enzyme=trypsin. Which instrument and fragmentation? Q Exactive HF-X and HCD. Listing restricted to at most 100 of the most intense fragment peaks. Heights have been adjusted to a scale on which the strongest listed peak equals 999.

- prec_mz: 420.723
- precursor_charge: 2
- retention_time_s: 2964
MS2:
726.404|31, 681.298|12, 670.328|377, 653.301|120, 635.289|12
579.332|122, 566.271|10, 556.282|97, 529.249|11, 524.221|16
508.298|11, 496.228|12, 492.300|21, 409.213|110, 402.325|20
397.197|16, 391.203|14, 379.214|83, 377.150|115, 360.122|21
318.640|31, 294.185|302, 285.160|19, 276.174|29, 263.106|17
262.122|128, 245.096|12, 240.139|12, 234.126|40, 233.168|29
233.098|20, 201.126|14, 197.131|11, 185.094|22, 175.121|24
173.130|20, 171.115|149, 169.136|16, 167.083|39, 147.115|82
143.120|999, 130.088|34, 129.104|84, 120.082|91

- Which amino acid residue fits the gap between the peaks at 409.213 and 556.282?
  Gap: 147.069 | Match: phenylalanine (F) | Residue mass: 147.068

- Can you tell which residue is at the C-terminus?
  K (lysine).

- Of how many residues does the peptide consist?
  A total of 7 residues.

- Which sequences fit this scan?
  GLNFDFK
Certainty: secure

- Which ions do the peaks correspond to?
  147.115: y1 | 294.185: y2 | 409.213: y3 | 556.282: y4 | 670.328: y5 | 171.115: b2 | 285.160: b3 | 129.104: y1-H2O | 130.088: y1-NH3 | 276.174: y2-H2O | 391.203: y3-H2O | 653.301: y5-NH3 | 529.249: b5-H2O | 143.120: a2 | 234.126: int. NF-CO | 262.122: int. NF | 263.106: int. FD | 377.150: int. NFD | 524.221: int. NFDF | 120.082: Imm-F

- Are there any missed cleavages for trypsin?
  Zero missed sites.

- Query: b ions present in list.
  b2 and b3.

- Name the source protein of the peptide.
  Bifunctional glycosyltransferase family 2 protein/CDP-glycerol:glycerophosphate glycerophosphotransferase (KII88_09650, A0AB35G1R0, Leuconostoc gelidum), residues 1117 to 1123 (not unique: other genes encoding it, 1).